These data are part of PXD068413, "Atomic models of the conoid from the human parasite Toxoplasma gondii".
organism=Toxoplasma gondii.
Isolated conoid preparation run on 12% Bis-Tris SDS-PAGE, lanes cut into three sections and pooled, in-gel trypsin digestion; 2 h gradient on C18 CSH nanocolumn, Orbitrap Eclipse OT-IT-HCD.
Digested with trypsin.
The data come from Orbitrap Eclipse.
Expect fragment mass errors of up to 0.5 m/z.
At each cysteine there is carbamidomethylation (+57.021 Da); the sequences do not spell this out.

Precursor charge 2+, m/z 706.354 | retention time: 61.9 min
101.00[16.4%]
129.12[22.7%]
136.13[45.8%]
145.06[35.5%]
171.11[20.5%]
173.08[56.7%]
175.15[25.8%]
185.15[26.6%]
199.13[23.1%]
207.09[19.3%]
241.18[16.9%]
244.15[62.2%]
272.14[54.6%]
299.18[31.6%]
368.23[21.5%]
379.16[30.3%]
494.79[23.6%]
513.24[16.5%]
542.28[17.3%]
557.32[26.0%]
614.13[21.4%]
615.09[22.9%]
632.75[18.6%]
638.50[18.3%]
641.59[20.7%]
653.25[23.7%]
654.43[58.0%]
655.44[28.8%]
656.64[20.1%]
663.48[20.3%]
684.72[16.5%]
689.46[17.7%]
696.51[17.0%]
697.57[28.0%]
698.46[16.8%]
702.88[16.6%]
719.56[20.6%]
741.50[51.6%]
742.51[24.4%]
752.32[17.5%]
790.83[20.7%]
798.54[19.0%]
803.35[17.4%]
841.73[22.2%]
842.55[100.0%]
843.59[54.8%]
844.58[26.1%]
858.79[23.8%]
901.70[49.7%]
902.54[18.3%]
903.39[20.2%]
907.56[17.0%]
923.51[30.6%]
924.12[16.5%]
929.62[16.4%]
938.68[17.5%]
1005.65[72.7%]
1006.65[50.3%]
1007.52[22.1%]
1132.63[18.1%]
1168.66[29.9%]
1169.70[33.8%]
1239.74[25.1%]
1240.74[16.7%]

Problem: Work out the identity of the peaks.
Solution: 136.13 -> Y immonium; 145.06 -> a2; 173.08 -> b2; 175.15 -> y1; 244.15 -> b3; 272.14 -> y2; 542.28 -> a5; 557.32 -> y4; 653.25 -> b6-H2O; 654.43 -> y5; 655.44 -> y5 isotope; 697.57 -> parent-H2O++; 741.50 -> y6; 742.51 -> y6 isotope; 842.55 -> y7; 843.59 -> y7 isotope; 1005.65 -> y8; 1006.65 -> y8 isotope; 1168.66 -> y9; 1239.74 -> y10; 1240.74 -> y10 isotope

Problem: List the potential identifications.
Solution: TAAYYTSPWVPR
Match probability: 0.99

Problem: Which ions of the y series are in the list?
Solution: y1, y2, y4, y5, y6, y7, y8, y9 and y10.

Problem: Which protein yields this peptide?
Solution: RSC6/BAF60A-like with A SWIB domain, related protein (TGME49_248120, S8G9L3), residues 647 to 658.

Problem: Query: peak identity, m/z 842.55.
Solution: You are looking at y7 at m/z 842.55, which corresponds to the last 7 residues (TSPWVPR), charge 1+.